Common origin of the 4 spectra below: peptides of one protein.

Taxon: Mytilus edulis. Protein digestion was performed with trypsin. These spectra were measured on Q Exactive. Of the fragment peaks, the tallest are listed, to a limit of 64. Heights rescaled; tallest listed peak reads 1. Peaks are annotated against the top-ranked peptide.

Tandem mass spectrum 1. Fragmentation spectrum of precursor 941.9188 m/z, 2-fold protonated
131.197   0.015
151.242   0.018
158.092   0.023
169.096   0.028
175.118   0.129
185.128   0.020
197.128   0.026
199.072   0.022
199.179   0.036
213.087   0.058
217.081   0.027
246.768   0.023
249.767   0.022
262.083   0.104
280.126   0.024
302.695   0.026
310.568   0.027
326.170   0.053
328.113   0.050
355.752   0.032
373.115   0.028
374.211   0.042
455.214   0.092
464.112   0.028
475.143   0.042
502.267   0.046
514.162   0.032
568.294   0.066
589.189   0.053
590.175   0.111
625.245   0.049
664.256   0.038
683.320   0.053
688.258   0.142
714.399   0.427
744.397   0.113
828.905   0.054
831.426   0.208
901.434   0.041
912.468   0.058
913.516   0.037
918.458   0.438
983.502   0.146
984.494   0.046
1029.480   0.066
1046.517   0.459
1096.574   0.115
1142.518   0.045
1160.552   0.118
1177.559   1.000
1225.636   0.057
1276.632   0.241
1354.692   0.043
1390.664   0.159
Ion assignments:
- 175.118: y1+ +R
- 374.211: y3+ +AQ
- 502.267: y4+ +Q
- 744.397: y6+ +LE
- 831.426: y7+ +S
- 918.458: y8+ +S
- 1046.517: y9+ +Q
- 1177.559: y10+ +M
- 1276.632: y11+ +V
- 1390.664: y12+ +N
- 217.081: b2+ +ES
- 158.092: y1-NH3+
- 901.434: y8-NH3+
- 1029.480: y9-NH3+
- 199.072: b2-H2O+
- 328.113: b3-H2O+
- 475.143: b4-H2O+
- 589.189: b5-H2O+
- 590.175: b5-NH3+
- 688.258: b6-H2O+
- 262.083: internal-M(ox)N
Proposed peptide: ESEM(ox)NVMQSSLEQAQR - 99%

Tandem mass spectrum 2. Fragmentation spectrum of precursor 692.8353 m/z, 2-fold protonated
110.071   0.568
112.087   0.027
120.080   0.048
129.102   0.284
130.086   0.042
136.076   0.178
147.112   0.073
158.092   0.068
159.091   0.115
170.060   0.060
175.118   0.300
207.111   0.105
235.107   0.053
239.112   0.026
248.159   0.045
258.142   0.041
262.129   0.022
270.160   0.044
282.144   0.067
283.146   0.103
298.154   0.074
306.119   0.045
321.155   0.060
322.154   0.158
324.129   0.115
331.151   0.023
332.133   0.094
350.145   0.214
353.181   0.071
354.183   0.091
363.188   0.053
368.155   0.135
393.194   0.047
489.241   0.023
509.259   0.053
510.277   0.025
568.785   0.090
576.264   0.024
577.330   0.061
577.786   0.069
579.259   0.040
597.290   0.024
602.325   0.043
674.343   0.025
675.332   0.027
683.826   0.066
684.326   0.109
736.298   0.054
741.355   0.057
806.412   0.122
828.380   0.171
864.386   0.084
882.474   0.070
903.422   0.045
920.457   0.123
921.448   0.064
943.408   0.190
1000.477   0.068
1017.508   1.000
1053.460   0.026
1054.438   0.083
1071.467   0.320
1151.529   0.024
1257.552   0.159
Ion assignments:
- 175.118: y1+ +R
- 489.241: y4+ +ANE
- 602.325: y5+ +L
- 806.412: y7+ +GF
- 920.457: y8+ +N
- 1017.508: y9+ +P
- 509.259: y9++
- 577.786: y10++ +H
- 368.155: b3+ +ETH
- 158.092: y1-NH3+
- 903.422: y8-NH3+
- 1000.477: y9-NH3+
- 568.785: y10-H2O++
- 350.145: b3-H2O+
- 683.826: prec-H2O++
- 684.326: prec-NH3++
- 239.112: internal-TH
- 110.071: Imm-H
- 112.087: Imm-R-NH3
- 120.080: Imm-F
Proposed peptide: ETHPNGFLANER - 99%

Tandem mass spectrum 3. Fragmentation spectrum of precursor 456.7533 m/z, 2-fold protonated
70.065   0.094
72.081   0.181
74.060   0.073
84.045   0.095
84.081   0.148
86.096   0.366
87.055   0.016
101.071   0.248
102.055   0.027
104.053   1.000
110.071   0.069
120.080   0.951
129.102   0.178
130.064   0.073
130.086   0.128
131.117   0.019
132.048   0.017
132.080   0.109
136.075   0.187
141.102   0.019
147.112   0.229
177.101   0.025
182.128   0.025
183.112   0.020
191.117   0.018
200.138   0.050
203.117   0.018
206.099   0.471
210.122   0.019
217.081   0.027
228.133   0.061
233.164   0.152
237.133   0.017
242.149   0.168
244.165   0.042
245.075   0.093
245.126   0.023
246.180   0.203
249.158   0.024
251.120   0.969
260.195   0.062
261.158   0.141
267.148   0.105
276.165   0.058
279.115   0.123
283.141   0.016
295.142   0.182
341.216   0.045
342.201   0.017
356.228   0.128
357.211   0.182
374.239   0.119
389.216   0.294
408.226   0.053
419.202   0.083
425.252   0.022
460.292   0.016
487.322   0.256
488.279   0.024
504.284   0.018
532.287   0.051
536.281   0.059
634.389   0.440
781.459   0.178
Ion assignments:
- 147.112: y1+ +K
- 246.180: y2+ +V
- 374.239: y3+ +Q
- 487.322: y4+ +L
- 244.165: y4++
- 634.389: y5+ +F
- 781.459: y6+ +F
- 279.115: b2+ +MF
- 129.102: y1-H2O+
- 130.086: y1-NH3+
- 356.228: y3-H2O+
- 357.211: y3-NH3+
- 251.120: a2+
- 200.138: internal-QV-CO
- 228.133: internal-QV
- 233.164: internal-FL-CO
- 242.149: internal-LQ
- 261.158: internal-FL
- 267.148: internal-FF-CO
- 295.142: internal-FF
- 341.216: internal-LQV
- 389.216: internal-FLQ
- 408.226: internal-FFL
- 536.281: internal-FFLQ
- 72.081: Imm-V
- 84.045: Imm-Q-NH3
- 84.081: Imm-K-NH3
- 86.096: Imm-L/I
- 101.071: Imm-Q
- 104.053: Imm-M
- 120.080: Imm-F
Proposed peptide: MFFLQVK - 99%

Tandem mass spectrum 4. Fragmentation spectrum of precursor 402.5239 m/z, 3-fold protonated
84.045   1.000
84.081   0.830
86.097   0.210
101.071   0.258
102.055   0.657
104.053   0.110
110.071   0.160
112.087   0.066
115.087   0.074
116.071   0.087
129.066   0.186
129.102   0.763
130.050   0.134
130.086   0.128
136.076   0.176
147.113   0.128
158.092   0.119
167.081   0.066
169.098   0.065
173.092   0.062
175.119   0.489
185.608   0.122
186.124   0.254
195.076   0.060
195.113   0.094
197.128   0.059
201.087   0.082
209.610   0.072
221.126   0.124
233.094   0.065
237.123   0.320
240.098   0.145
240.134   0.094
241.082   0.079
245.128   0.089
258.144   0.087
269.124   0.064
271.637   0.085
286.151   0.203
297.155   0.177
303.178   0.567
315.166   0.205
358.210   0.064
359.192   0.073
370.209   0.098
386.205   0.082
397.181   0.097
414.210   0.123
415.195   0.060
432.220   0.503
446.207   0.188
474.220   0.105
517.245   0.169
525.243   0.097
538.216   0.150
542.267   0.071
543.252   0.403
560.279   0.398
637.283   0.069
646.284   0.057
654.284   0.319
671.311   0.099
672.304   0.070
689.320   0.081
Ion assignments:
- 175.119: y1+ +R
- 303.178: y2+ +Q
- 432.220: y3+ +E
- 560.279: y4+ +Q
- 689.320: y5+ +E
- 186.124: b2+ +GK
- 315.166: b3+ +E
- 446.207: b4+ +M
- 517.245: b5+ +A
- 646.284: b6+ +E
- 158.092: y1-NH3+
- 286.151: y2-NH3+
- 414.210: y3-H2O+
- 415.195: y3-NH3+
- 542.267: y4-H2O+
- 543.252: y4-NH3+
- 271.637: y4-H2O++
- 671.311: y5-H2O+
- 169.098: b2-NH3+
- 297.155: b3-H2O+
- 84.045: Imm-E-H2O
- 84.081: Imm-K-NH3
- 101.071: Imm-Q
- 102.055: Imm-E
- 104.053: Imm-M
- 112.087: Imm-R-NH3
Proposed peptide: GKEMAEQEQR - 99%

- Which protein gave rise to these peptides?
  RDX (MEDL_36806, A0A8S3T3C9).

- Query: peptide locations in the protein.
  MFFLQVK (101-107), ETHPNGFLANER (140-151), GKEMAEQEQR (355-364), ESEMNVMQSSLEQAQR (432-447).

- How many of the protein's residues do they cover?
  Out of 605 residues, 45; that is 7%.